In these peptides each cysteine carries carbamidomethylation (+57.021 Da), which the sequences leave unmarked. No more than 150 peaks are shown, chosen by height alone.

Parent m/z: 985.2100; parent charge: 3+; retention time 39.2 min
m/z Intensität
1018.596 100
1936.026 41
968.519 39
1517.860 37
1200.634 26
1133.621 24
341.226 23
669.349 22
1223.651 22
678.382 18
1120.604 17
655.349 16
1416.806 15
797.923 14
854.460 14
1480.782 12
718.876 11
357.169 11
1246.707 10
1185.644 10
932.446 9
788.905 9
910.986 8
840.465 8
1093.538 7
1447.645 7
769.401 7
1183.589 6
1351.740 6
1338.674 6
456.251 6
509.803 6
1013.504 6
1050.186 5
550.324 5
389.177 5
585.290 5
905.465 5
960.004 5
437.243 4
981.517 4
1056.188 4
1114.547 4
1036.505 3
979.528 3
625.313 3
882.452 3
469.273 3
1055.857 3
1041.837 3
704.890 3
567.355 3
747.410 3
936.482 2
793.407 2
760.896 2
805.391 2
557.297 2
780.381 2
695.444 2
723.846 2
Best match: N[Deamidated]GIAVEKPIYNHVTGLLDPPELIQPPK (0.80); alternatively something unlisted (0.20)
Measured neutral mass: 2952.608 Da
Peak labels:
m/z 341.226: y3
m/z 437.243: int PPEL
m/z 456.251: b5
m/z 469.273: y4
m/z 509.803: y9^2
m/z 550.324: int PPELI
m/z 557.297: a6
m/z 585.290: b6
m/z 625.313: int PIYNH
m/z 669.349: b12^2
m/z 678.382: int PPELIQ
m/z 695.444: y6
m/z 718.876: b13^2
m/z 760.896: b14-17^2
m/z 769.401: b14^2
m/z 788.905: b15-18^2
m/z 793.407: b8-17
m/z 797.923: b15^2
m/z 854.460: b16^2
m/z 910.986: b17^2
m/z 960.004: b18-17^2
m/z 968.519: b18^2
m/z 979.528: prec-17^3
m/z 1018.596: y9
m/z 1133.621: y10
m/z 1183.589: b11-17
m/z 1200.634: b11
m/z 1246.707: y11
m/z 1416.806: y13
m/z 1517.860: y14
m/z 1936.026: b18

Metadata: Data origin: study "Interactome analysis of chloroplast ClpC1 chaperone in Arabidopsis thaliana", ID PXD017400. The sample under study is from Arabidopsis thaliana. Conditions of this sample: material: rosette leaf, StrepTactin affinity eluate. Digestion protease: trypsin. Acquired on Q Exactive.